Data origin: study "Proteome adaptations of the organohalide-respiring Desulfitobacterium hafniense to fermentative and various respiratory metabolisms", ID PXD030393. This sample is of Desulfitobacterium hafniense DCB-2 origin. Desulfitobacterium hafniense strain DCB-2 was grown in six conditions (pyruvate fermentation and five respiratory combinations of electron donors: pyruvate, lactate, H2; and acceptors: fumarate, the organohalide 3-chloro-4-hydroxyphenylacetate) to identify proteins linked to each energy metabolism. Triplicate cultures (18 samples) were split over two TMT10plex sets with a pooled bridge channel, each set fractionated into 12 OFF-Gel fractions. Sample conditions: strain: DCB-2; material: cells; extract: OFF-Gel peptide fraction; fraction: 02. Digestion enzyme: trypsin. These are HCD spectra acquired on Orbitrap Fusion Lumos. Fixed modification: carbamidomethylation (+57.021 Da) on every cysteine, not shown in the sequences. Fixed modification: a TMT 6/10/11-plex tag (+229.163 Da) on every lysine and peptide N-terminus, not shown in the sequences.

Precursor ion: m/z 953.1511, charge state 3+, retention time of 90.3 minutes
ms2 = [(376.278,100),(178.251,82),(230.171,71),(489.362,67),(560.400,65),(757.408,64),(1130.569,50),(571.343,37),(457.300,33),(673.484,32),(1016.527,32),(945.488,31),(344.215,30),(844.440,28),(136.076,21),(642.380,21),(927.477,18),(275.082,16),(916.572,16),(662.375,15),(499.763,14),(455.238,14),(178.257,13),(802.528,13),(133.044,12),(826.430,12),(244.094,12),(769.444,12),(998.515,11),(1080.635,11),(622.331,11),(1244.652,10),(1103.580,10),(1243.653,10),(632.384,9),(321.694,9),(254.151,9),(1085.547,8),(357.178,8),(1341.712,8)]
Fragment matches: 376.28 -> y1, 489.36 -> y2, 560.40 -> y3, 673.48 -> y4, 802.53 -> y5, 916.57 -> y6, 344.22 -> b1, 457.30 -> b2, 571.34 -> b3, 642.38 -> b4, 757.41 -> b5, 844.44 -> b6, 945.49 -> b7, 1016.53 -> b8, 1130.57 -> b9, 1243.65 -> b10, 826.43 -> b6-H2O, 927.48 -> b7-H2O, 998.52 -> b8-H2O, 244.09 -> int(NE), 275.08 -> int(NC), 357.18 -> int(NEL), 133.04 -> imm(C(cam)), 136.08 -> imm(Y), 230.17 -> intact tag, 1244.65 -> b10 isotope
Likeliest peptide: NINADSTANINCTCYNELAIK
Reliability: 0.99
Alternative assignments: none found
Calculated mass: 2856.4152 Da
Mass error: +5.7 ppm
Intensity explained: 79%
Source protein: Homoserine dehydrogenase (Dhaf_2479, B8FU93)
Precursor neutral mass: 2856.431 Da
Order not fixed by the main ion series: N11-Y15